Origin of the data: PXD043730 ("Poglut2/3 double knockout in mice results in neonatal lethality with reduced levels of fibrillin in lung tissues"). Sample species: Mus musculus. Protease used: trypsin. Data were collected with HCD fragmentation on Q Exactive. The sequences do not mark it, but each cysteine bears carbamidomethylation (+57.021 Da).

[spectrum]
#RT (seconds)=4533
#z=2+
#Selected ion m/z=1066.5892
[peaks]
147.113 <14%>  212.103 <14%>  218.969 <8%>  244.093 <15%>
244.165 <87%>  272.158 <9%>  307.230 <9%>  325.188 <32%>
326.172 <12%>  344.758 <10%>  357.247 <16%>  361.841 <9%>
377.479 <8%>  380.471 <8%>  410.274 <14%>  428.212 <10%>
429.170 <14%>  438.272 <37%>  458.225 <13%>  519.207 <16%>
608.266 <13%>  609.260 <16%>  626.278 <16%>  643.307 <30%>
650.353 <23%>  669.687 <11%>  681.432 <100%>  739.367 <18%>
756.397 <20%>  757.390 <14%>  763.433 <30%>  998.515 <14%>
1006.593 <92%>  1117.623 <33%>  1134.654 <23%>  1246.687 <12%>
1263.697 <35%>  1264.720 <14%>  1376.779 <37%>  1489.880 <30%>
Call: ITNEGQILEQPLDPNLIPK
Posterior probability: 0.99
Elemental formula: C95H158N24O31
Matched intensity: 80%
Backbone bonds with an ion: 10 of 18
Neutral mass: 2131.164 Da
Residues the ladder does not order: I1-E4, G5-Q6, P11-D13, P14-L16
Peak annotations: 147.11 = y1+ | 244.17 = y2+ | 357.25 = y3+ | 681.43 = y6+ | 1006.59 = y9+ | 1134.65 = y10+ | 1263.70 = y11+ | 1376.78 = y12+ | 1489.88 = y13+ | 458.23 = b4+ | 643.31 = b6+ | 756.40 = b7+ | 998.52 = b9+ | 1117.62 = y10-NH3+ | 1246.69 = y11-NH3+ | 626.28 = b6-NH3+ | 739.37 = b7-NH3+ | 212.10 = int PN | 244.09 = int NE | 325.19 = int PNL | 326.17 = int PLD | 428.21 = int EGQI | 429.17 = int NEGQ | 438.27 = int PNLI | 650.35 = int PLDPNL